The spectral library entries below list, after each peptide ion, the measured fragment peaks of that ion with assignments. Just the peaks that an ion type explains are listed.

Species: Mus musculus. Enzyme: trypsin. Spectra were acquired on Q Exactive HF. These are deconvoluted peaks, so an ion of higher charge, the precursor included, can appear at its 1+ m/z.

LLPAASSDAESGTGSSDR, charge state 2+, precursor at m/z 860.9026
```
141.102   6% "internal PA-CO"
169.097   9% "internal PA"
175.119   3% "y1"
199.180   3% "a2"
227.175   1% "b2"
240.134   9% "internal PAA"
529.225   5% "internal PAASSD"
679.300   2% "y7"
738.814   2% "y16-H2O²⁺"
766.332   5% "y8"
895.373   3% "y9"
966.410   6% "y10"
1081.442   3% "y11"
1168.473   2% "y12"
1255.505   13% "y13"
1326.533   18% "y14"
1494.632   100% "y16"
```
Confidence: near certain, 99%